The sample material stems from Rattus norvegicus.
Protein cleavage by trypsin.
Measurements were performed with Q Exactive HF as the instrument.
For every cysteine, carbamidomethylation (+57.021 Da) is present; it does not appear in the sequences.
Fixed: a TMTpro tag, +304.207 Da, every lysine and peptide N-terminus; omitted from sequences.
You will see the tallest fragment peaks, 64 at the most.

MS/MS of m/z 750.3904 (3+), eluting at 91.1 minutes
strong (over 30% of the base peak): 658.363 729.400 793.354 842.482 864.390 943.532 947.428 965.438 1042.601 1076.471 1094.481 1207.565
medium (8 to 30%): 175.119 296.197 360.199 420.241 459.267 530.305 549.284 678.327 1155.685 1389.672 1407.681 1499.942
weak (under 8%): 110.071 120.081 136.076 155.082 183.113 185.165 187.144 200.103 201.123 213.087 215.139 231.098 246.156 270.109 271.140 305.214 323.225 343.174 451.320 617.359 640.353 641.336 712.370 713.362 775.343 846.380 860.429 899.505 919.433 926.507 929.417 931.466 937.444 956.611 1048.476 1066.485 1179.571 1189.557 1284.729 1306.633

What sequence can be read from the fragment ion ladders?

The uncharged mass of the precursor at m/z 750.3904 (3+) is 2248.149 Da.

Take water plus a proton (19.018) as the start and read the y series from the C-terminus:
y1 175.119: +156.101 = R
y2 246.156: +71.037 = A
y3 360.199: +114.043 = N
y4 459.267: +99.068 = V
y5 530.305: +71.038 = A
y6 658.363: +128.058 = Q
y7 729.400: +71.037 = A
y8 842.482: +113.082 = L/I
y9 943.532: +101.050 = T
y10 1042.601: +99.069 = V
y11 1155.685: +113.084 = L/I
y12 1284.729: +129.044 = E
Taking the last y ion from MH+ leaves 964.43 = a gap, not read here

b-ion ladder, read starting at the N-terminus, from a single proton (1.007):
b1 420.241: +419.234 = a gap consistent with D, after taking off the terminal +304.21
b2 549.284: +129.043 = E
b3 678.327: +129.043 = E
b4 793.354: +115.027 = D
b5 864.390: +71.036 = A
b6 965.438: +101.048 = T
b7 1094.481: +129.043 = E
b8 1207.565: +113.084 = L/I
b9 1306.633: +99.068 = V
b10 1407.681: +101.048 = T

Together the steps give [gap 419.234]EEDATELVTLAQAVNAR, with each open stretch written as its mass. L is written for L/I.

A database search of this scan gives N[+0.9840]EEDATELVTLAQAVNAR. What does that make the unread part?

419.234 Da is [+304.2071]-N[+0.9840], whose residues add up to 419.234.
Whole peptide: calculated 2248.151 Da, measured 2248.149.

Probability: 99%
Ions assigned:
mz,ion
175.119,y_1
183.113,int. VT-H2O
187.144,int. TL-CO
200.103,int. AQ
201.123,int. VT
213.087,int. TE-H2O
215.139,int. TL
231.098,int. TE
246.156,y_2
271.140,int. AQA
305.214,intact tag
343.174,y_3-NH3
360.199,y_3
420.241,b_1
459.267,y_4
530.305,y_5
549.284,b_2
641.336,y_6-NH3
658.363,y_6
678.327,b_3
712.370,y_7-NH3
729.400,y_7
775.343,b_4-H2O
793.354,b_4
842.482,y_8
846.380,b_5-H2O
864.390,b_5
926.507,y_9-NH3
937.444,a_6
943.532,y_9
947.428,b_6-H2O
965.438,b_6
1042.601,y_10
1066.485,a_7
1076.471,b_7-H2O
1094.481,b_7
1155.685,y_11
1179.571,a_8
1189.557,b_8-H2O
1207.565,b_8
1284.729,y_12
1306.633,b_9
1389.672,b_10-H2O
1407.681,b_10